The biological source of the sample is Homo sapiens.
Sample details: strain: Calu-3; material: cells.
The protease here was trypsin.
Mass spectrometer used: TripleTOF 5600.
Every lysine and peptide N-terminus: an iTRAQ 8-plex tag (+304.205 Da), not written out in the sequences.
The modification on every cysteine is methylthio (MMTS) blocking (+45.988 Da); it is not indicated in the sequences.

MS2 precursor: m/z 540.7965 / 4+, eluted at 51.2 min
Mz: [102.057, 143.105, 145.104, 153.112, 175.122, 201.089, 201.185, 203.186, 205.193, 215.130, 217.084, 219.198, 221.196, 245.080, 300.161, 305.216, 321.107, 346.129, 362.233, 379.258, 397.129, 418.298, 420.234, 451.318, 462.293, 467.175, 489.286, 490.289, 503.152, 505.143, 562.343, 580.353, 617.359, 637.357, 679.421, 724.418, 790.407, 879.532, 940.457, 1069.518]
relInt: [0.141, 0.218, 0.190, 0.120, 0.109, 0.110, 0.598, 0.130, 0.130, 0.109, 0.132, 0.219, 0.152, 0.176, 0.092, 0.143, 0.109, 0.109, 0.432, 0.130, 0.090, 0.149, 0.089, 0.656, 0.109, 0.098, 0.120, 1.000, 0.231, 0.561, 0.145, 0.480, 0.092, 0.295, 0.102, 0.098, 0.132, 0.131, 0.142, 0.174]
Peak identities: 451.32 y1+ +K | 580.35 y2+ +E | 679.42 y3+ +V | 362.23 b1+ +G | 490.29 b2+ +Q | 637.36 b3+ +F | 940.46 b6+ +STD | 1069.52 b7+ +E | 562.34 y2-H2O+ | 462.29 a2+
Possible identities:
* GQFSTDELVAEVEK	firm
Modified residues: only the fixed ones
Chemical formula: C81[13C]14H154N22[15N]2O32
Precursor mass error: -0.1 ppm
Intensity explained: 42%
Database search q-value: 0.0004
Residues whose order the peaks leave open: S4-D6, L8-E11